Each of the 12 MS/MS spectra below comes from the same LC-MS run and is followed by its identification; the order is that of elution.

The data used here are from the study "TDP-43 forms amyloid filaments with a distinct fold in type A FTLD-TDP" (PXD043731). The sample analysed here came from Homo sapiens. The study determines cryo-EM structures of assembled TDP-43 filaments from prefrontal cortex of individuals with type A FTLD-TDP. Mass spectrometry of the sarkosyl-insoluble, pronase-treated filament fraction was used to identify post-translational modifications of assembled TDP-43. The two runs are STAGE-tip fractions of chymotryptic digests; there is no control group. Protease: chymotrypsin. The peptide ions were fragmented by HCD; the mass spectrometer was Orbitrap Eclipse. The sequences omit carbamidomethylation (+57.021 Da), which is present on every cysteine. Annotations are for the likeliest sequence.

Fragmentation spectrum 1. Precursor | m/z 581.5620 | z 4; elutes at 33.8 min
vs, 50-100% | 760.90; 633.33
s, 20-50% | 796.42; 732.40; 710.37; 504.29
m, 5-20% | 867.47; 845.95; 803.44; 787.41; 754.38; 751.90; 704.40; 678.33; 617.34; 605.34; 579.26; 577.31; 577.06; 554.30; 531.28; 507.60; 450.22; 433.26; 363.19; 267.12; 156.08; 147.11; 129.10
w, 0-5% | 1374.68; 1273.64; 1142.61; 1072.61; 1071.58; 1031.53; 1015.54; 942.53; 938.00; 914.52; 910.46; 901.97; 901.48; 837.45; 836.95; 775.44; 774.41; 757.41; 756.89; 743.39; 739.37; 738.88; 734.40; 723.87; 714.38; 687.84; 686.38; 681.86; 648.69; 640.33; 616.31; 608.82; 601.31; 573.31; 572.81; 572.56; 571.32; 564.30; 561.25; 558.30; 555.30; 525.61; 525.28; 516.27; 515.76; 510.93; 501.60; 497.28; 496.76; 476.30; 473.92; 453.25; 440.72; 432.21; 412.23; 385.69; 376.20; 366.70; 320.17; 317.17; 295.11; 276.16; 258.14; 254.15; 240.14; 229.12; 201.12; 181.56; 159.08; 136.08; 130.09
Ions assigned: 129.10 -> y1-H2O+, 130.09 -> y1-NH3+, 136.08 -> imm(Y), 147.11 -> y1+, 159.08 -> int(TG), 201.12 -> int(TV), 229.12 -> int(EV), 258.14 -> y2-H2O+, 276.16 -> y2+, 317.17 -> b5++, 320.17 -> b2+, 363.19 -> y3+, 366.70 -> b6++, 432.21 -> y4-H2O+, 433.26 -> b3+, 450.22 -> y4+, 473.92 -> y13+++, 476.30 -> a4+, 504.29 -> b4+, 507.60 -> y14+++, 531.28 -> y15+++, 561.25 -> y5-H2O+, 564.30 -> y16+++, 577.06 -> prec-H2O++++, 577.31 -> prec-NH3++++, 579.26 -> y5+, 601.31 -> b11-NH3++, 605.34 -> a5+, 608.82 -> y11-NH3++, 616.31 -> b5-NH3+, 617.34 -> y11++, 633.33 -> b5+, 678.33 -> y6+, 681.86 -> y12++, 704.40 -> a6+, 710.37 -> y13++, 732.40 -> b6+, 751.90 -> y14-H2O++, 760.90 -> y14++, 775.44 -> a7+, 787.41 -> y15-H2O++, 796.42 -> y15++, 803.44 -> b7+, 836.95 -> y16-H2O++, 837.45 -> y16-NH3++, 845.95 -> y16++, 901.97 -> y17-NH3++, 1015.54 -> b19-H2O++
Possible identities:
1) RYLAEVATGEKRATVVESSEK (confidence 0.99)
Explained intensity: 76%
Bonds covered: 15 of 20
Order not fixed by the main ion series: R1-Y2, K11-V15

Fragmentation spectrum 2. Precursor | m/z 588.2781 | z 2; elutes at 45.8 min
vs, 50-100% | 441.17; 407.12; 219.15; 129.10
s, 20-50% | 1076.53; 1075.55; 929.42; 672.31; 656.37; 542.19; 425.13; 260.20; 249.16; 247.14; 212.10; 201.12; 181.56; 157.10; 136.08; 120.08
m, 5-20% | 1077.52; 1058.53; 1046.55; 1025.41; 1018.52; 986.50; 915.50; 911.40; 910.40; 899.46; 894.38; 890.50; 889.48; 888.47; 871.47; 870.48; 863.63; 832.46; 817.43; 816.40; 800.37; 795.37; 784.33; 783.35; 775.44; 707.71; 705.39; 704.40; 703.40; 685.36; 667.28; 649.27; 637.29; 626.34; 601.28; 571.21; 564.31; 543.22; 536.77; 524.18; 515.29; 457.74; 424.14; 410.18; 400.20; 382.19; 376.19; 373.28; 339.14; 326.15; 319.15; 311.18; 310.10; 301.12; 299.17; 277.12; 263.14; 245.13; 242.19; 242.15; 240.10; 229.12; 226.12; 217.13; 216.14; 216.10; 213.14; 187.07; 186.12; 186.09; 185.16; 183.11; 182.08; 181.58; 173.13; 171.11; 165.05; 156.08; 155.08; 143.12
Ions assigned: 120.08 -> imm(F), 219.15 -> a2+, 245.13 -> y2-H2O+, 247.14 -> b2+, 263.14 -> y2+, 376.19 -> b3+, 382.19 -> y3-H2O+, 400.20 -> y3+, 601.28 -> y5+, 672.31 -> y6+, 783.35 -> y7-NH3+, 800.37 -> y7+, 911.40 -> y8-H2O+, 929.42 -> y8+
Possible identities:
1) VFEQASNHPF (confidence 0.98)
Explained intensity: 17%
Bonds covered: 6 of 9
Order not fixed by the main ion series: V1-F2, S6-N7, P9-F10

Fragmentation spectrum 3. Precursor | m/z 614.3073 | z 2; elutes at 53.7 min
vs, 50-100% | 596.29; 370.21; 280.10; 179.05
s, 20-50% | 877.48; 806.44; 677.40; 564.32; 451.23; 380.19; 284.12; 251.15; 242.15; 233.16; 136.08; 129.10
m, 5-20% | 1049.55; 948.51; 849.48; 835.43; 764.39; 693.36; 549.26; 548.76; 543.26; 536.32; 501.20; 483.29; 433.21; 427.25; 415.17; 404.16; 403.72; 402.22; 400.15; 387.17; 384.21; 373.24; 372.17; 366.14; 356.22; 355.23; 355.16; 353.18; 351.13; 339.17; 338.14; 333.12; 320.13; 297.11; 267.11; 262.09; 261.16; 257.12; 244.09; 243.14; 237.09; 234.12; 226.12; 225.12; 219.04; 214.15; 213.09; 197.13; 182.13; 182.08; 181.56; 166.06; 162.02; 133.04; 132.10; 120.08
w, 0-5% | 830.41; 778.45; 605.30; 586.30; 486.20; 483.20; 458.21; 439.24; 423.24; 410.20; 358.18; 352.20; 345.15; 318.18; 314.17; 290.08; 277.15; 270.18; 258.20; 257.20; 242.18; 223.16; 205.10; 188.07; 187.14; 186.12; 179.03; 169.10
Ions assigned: 133.04 -> imm(C(cam)), 179.05 -> y1+, 223.16 -> a2+, 251.15 -> b2+, 262.09 -> y2-H2O+, 280.10 -> y2+, 314.17 -> int(EAL), 333.12 -> y3-H2O+, 338.14 -> int(HEA), 351.13 -> y3+, 352.20 -> a3+, 356.22 -> int(LLE), 380.19 -> b3+, 403.72 -> b7++, 404.16 -> y4-H2O+, 427.25 -> int(EALL), 439.24 -> b8++, 451.23 -> b4+, 536.32 -> a5+, 548.76 -> y10-H2O++, 549.26 -> y10-H2O++ isotope, 564.32 -> b5+, 605.30 -> prec-H2O++, 677.40 -> b6+, 778.45 -> a7+, 806.44 -> b7+, 830.41 -> y8-H2O+, 849.48 -> a8+, 877.48 -> b8+, 948.51 -> b9+
Possible identities:
1) IHEALLEAATC (confidence 0.99)
Explained intensity: 42%
Bonds covered: 9 of 10
Order not fixed by the main ion series: I1-H2

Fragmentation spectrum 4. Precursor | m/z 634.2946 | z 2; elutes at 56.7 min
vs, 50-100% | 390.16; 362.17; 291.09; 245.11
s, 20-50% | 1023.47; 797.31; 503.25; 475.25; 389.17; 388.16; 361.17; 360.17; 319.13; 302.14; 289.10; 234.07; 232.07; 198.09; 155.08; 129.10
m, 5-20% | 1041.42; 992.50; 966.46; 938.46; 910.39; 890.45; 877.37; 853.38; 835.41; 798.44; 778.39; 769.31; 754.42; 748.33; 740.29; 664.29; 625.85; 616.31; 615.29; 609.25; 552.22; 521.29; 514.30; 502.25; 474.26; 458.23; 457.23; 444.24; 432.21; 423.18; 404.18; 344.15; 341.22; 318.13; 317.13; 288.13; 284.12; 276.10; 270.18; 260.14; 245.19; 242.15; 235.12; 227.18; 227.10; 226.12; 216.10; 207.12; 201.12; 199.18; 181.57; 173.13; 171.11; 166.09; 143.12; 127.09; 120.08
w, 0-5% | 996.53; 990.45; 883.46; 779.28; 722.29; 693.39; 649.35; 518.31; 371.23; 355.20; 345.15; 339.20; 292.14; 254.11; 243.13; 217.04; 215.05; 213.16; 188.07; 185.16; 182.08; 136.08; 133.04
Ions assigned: 199.18 -> a2+, 227.10 -> y2-H2O+, 227.18 -> b2+, 245.11 -> y2+, 284.12 -> y3-H2O+, 302.14 -> y3+, 518.31 -> b5+, 649.35 -> b6+, 778.39 -> b7+, 835.41 -> b8+, 938.46 -> a9+, 966.46 -> b9+, 1023.47 -> b10+, 1041.42 -> y10+
Possible identities:
1) LLPHGMEGMGPE (confidence 0.99)
Explained intensity: 16%
Bonds covered: 7 of 11
Order not fixed by the main ion series: P3-G5, P11-E12

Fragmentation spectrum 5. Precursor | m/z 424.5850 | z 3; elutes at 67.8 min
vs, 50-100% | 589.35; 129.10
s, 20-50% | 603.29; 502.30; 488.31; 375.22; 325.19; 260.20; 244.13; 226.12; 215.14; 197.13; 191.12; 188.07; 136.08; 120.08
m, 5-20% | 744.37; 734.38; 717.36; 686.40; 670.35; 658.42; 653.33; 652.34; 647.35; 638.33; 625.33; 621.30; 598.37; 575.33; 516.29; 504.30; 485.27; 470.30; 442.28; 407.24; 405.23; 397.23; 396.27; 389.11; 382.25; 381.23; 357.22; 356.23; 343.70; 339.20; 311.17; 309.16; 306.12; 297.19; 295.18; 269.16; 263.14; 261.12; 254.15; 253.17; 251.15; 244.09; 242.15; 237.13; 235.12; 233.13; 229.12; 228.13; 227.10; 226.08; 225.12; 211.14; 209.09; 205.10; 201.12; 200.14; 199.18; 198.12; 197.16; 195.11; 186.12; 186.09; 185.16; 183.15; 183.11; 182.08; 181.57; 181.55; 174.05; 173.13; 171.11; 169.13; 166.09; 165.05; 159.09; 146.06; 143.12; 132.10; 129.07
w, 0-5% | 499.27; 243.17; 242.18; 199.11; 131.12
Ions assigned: 132.10 -> y1+, 242.18 -> b2+, 243.17 -> y2-NH3+, 260.20 -> y2+, 339.20 -> b3-NH3+, 356.23 -> b3+, 357.22 -> y3-H2O+, 375.22 -> y3+, 470.30 -> y4-H2O+, 485.27 -> b4+, 488.31 -> y4+, 652.34 -> b6-H2O+, 653.33 -> b6-NH3+, 658.42 -> y6+, 670.35 -> b6+
Possible identities:
1) KLNEQGLLDKL as its M+1 isotope (confidence 0.99)
Explained intensity: 17%
Bonds covered: 9 of 10
Order not fixed by the main ion series: K1-L2

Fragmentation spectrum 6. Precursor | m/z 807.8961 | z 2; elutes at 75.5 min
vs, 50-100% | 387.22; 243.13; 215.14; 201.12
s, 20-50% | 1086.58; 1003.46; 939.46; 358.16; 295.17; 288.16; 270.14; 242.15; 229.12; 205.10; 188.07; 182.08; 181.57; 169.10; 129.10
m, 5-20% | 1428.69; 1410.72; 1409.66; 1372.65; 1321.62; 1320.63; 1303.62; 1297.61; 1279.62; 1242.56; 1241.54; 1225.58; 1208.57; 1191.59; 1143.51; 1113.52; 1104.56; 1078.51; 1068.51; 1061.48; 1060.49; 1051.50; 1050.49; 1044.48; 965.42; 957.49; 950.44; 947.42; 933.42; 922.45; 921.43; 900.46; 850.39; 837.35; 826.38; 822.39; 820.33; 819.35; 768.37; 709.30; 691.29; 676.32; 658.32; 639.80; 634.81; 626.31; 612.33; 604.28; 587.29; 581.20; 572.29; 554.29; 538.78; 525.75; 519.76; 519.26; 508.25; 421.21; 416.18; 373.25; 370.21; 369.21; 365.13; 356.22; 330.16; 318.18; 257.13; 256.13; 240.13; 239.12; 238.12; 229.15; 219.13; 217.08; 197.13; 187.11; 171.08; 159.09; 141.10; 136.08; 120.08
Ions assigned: 120.08 -> imm(F), 136.08 -> imm(Y), 182.08 -> y1+, 215.14 -> a2+, 243.13 -> b2+, 295.17 -> y2+, 330.16 -> int(SEL), 356.22 -> b3+, 365.13 -> int(CGF), 587.29 -> b10-H2O++, 612.33 -> b5+, 900.46 -> b7+, 939.46 -> b8-H2O+, 957.49 -> b8+, 1003.46 -> y8+, 1104.56 -> b9+, 1113.52 -> y9-H2O+, 1191.59 -> b10+, 1242.56 -> y10-NH3+, 1303.62 -> b11-NH3+, 1320.63 -> b11+, 1372.65 -> y11+
Possible identities:
1) LEIQQKCGFSELY (confidence 0.90)
Explained intensity: 28%
Bonds covered: 9 of 12
Order not fixed by the main ion series: L1-E2, K6-C7

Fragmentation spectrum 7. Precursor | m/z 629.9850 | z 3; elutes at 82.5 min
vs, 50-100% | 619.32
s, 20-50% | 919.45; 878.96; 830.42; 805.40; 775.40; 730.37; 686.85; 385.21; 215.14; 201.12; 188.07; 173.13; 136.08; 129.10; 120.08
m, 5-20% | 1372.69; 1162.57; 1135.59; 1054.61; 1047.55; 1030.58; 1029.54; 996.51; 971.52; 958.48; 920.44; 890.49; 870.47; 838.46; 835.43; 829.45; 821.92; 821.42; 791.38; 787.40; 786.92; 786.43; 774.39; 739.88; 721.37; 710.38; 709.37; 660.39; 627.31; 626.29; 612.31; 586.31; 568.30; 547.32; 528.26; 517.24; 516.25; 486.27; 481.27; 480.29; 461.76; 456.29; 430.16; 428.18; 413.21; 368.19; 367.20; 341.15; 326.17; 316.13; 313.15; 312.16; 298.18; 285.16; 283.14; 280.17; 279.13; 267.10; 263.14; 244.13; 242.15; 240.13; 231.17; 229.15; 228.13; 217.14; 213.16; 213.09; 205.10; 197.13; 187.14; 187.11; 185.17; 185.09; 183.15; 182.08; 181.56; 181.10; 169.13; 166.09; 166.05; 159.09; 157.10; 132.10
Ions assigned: 136.08 -> imm(Y), 159.09 -> imm(W), 182.08 -> y1+, 279.13 -> y2+, 280.17 -> int(PSL-H2O), 298.18 -> int(PSL), 316.13 -> b3+, 326.17 -> int(PID), 385.21 -> int(PSLS), 413.21 -> int(SPID), 516.25 -> b5+, 586.31 -> y15+++, 619.32 -> y5+, 686.85 -> y11++, 721.37 -> y12-H2O++, 730.37 -> y12++, 786.92 -> y13++, 787.40 -> y6-H2O+, 805.40 -> y6+, 821.42 -> y14-H2O++, 821.92 -> y14-NH3++, 830.42 -> y14++, 878.96 -> y15++, 919.45 -> y7+, 1029.54 -> y8-H2O+, 1047.55 -> y8+, 1162.57 -> y9+, 1372.69 -> y11+
Possible identities:
1) MPSLSPIDKNWPSRPY (confidence 0.99)
Explained intensity: 39%
Bonds covered: 12 of 15
Order not fixed by the main ion series: P6-I7, P12-R14

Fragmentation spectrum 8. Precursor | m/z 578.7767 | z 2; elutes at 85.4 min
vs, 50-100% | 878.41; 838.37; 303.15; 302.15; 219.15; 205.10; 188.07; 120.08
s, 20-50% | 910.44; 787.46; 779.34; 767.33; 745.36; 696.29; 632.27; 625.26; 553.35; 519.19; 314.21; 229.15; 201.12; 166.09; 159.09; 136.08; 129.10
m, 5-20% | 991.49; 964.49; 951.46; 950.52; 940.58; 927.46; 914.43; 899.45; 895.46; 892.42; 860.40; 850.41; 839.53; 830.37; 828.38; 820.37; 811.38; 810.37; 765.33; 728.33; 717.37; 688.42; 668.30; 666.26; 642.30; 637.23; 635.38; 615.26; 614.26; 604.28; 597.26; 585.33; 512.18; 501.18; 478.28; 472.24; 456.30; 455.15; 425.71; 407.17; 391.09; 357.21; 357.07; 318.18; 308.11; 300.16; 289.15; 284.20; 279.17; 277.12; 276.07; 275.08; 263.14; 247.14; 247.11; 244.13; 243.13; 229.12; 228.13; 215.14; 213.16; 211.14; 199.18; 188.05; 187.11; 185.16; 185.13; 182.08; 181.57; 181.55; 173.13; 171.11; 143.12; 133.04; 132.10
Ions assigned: 159.09 -> imm(W), 205.10 -> y1+, 318.18 -> y2+, 455.15 -> b4+, 512.18 -> b5+, 597.26 -> a6+, 625.26 -> b6+, 668.30 -> a7+, 696.29 -> b7+, 767.33 -> b8+, 838.37 -> b9+, 951.46 -> b10+
Possible identities:
1) SDDHGLAAALW as its M+1 isotope (confidence 0.99)
Explained intensity: 17%
Bonds covered: 7 of 10
Order not fixed by the main ion series: S1-H4

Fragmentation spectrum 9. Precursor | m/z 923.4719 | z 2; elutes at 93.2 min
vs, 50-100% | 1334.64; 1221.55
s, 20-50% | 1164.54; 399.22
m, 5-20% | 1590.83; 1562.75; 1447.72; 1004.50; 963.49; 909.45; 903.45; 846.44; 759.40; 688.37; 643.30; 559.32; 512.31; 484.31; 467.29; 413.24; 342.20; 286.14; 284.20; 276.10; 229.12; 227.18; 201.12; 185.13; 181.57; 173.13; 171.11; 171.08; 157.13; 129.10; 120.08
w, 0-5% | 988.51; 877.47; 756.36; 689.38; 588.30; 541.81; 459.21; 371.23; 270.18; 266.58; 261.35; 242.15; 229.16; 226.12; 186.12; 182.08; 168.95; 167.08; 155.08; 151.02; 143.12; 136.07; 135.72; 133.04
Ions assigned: 133.04 -> imm(C(cam)), 143.12 -> int(AV-CO), 157.13 -> a2+, 171.11 -> int(AV), 185.13 -> b2+, 201.12 -> int(DI-CO), 227.18 -> int(IL), 229.12 -> int(DI), 284.20 -> b3+, 286.14 -> int(AVD), 342.20 -> int(DIL), 371.23 -> a4+, 399.22 -> b4+, 484.31 -> a5+, 512.31 -> b5+, 559.32 -> y5+, 688.37 -> y6+, 759.40 -> y7+, 846.44 -> y8+, 903.45 -> y9+, 1004.50 -> y10+, 1164.54 -> y11+, 1221.55 -> y12+, 1334.64 -> y13+, 1447.72 -> y14+, 1562.75 -> y15+
Possible identities:
1) LAVDILGCTGSAEERAAL (confidence 0.99)
Explained intensity: 70%
Bonds covered: 12 of 17
Order not fixed by the main ion series: L1-A2, E14-L18

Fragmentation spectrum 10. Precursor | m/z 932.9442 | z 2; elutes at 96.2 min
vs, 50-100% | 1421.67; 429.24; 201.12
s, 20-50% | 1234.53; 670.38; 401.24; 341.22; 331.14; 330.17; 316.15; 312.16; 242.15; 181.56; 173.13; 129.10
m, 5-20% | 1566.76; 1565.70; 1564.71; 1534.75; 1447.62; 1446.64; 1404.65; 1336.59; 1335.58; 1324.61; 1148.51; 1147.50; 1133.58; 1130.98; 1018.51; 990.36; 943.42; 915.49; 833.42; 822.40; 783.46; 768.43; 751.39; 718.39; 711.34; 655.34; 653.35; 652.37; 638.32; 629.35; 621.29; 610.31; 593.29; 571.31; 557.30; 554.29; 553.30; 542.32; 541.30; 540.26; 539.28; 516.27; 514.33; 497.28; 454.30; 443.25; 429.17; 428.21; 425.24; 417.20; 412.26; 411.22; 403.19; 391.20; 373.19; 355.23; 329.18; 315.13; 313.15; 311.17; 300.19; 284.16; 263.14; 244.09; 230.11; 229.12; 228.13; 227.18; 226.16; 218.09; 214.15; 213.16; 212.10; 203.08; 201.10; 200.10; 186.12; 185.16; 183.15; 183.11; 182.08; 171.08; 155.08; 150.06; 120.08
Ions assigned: 120.08 -> imm(F), 173.13 -> a2+, 183.11 -> b2-H2O+, 201.12 -> b2+, 227.18 -> y2-H2O+, 300.19 -> b3+, 401.24 -> b4+, 497.28 -> y4+, 943.42 -> y8+, 1147.50 -> y10+, 1148.51 -> y10+ isotope, 1234.53 -> y11+, 1335.58 -> y12+, 1336.59 -> y12+ isotope, 1446.64 -> y13-NH3+, 1564.71 -> y14+
Possible identities:
1) TVVTQTSGFAEMDHDLL as its M+1 isotope (confidence 0.99)
Explained intensity: 21%
Bonds covered: 8 of 16
Order not fixed by the main ion series: T1-V2, G8-F9, A10-D13, H14-L17

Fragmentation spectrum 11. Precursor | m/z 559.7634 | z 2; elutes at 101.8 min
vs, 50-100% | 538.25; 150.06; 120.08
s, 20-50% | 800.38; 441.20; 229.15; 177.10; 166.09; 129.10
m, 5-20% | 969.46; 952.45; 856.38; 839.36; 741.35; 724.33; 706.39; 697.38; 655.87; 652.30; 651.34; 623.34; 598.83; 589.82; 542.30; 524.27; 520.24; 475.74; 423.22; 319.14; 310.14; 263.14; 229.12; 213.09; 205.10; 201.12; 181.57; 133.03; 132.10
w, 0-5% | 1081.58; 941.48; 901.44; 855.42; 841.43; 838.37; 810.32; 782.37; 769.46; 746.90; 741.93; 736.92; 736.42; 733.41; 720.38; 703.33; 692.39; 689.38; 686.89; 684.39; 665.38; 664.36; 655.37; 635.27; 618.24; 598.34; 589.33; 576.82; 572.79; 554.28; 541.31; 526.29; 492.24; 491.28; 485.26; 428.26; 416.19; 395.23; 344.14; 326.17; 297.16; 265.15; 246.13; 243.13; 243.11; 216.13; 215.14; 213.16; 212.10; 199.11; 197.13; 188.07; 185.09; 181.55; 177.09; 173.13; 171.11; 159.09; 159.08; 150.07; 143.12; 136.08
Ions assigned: 120.08 -> imm(F), 150.06 -> y1+, 177.10 -> a2+, 205.10 -> b2+, 263.14 -> y2+, 310.14 -> int(PPD), 319.14 -> b3+, 326.17 -> int(PDL), 344.14 -> int(DLD), 416.19 -> b4+, 423.22 -> int(PPDL), 441.20 -> int(PDLD), 538.25 -> int(PPDLD), 554.28 -> int(PDLDI), 651.34 -> int(PPDLDI), 703.33 -> y6+, 724.33 -> b7-NH3+, 741.35 -> b7+, 782.37 -> y7-H2O+, 800.38 -> y7+, 838.37 -> b8-H2O+, 839.36 -> b8-NH3+, 856.38 -> b8+, 941.48 -> a9+, 952.45 -> b9-NH3+, 969.46 -> b9+
Possible identities:
1) GFNPPDLDIM (confidence 0.99)
Explained intensity: 51%
Bonds covered: 6 of 9
Order not fixed by the main ion series: G1-F2, P5-L7

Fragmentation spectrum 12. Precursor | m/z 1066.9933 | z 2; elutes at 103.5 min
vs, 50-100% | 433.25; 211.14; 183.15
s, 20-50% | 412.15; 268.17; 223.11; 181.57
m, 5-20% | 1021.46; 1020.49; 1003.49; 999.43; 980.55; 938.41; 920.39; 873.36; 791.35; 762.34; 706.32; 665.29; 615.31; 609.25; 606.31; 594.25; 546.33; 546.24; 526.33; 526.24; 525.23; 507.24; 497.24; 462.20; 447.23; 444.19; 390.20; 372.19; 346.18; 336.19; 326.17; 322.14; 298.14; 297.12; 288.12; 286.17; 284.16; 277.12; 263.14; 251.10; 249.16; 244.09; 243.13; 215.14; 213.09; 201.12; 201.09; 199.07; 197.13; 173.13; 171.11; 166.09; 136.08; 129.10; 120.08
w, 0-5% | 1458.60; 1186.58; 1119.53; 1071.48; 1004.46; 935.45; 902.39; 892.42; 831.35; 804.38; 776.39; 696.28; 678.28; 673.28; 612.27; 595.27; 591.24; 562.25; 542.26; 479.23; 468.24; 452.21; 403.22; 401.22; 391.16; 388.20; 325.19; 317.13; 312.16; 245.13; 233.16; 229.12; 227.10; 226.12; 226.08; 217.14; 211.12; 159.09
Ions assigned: 120.08 -> imm(F), 136.08 -> imm(Y), 166.09 -> y1+, 223.11 -> y2+, 251.10 -> b2+, 268.17 -> int(PLG), 288.12 -> int(SAE), 322.14 -> b3+, 336.19 -> y3+, 391.16 -> b4-H2O+, 433.25 -> y4+, 462.20 -> b5-H2O+, 546.33 -> y5+, 591.24 -> b6-H2O+, 609.25 -> b6+, 678.28 -> b7-H2O+, 696.28 -> b7+, 791.35 -> b8-H2O+, 920.39 -> b9-H2O+, 938.41 -> b9+, 1021.46 -> b10-H2O+
Possible identities:
1) SYASAESLETMSEAELPLGF as its M+1 isotope (confidence 0.99)
Explained intensity: 33%
Bonds covered: 10 of 19
Order not fixed by the main ion series: S1-Y2, S4-E6, L8-E9, T10-E15